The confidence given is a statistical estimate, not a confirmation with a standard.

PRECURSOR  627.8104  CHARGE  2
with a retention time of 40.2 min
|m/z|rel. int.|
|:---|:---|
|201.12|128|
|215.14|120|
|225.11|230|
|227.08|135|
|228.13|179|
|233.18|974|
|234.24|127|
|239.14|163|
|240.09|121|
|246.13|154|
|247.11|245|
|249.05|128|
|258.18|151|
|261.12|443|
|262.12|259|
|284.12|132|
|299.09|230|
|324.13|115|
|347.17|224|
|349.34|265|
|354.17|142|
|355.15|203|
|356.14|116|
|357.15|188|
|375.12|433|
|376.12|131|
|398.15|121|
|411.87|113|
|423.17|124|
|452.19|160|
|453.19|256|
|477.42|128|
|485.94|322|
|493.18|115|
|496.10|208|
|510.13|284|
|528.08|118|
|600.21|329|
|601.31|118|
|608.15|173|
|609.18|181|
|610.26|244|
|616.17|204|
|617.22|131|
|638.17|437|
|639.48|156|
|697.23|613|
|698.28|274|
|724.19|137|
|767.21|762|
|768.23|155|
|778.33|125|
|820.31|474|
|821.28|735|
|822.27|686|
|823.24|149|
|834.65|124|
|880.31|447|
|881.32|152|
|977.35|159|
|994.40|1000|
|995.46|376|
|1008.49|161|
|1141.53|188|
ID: LFNLEQYGDR - almost certain, 99%
PTMs: none | Elemental formula: C56H83N15O18 | Error: +1.7 ppm | Explained intensity: 42% | Cleavages seen: 6 of 9 | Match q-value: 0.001 | Organism: Bacillus subtilis | Neutral mass: 1253.606 Da
Explained peaks:
a2 233.18
b2 261.12
a3 or y3 347.17
b3-H2O 357.15
b3 375.12
b3 isotope 376.12
y4 510.13
b5-NH3 600.21
b5-NH3 isotope 601.31
y5 638.17
y6 767.21
y6 isotope 768.23
y7 880.31
y7 isotope 881.32
y8-NH3 977.35
y8 994.40
y8 isotope 995.46
y9 1141.53

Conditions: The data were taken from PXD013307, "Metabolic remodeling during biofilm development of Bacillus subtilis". The sample under study is from Bacillus subtilis subsp. subtilis NCIB 3610 = ATCC 6051 = DSM 10. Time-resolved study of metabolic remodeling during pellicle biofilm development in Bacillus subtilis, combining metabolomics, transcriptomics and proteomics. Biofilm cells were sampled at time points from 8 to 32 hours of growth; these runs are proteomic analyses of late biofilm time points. The sample: strain: NCIB 3610; material: pellicle biofilm cells; time: 32 h. The peptides come from proteins digested with trypsin. Fragmentation used: HCD. Fragment m/z values are accurate only to about 0.5.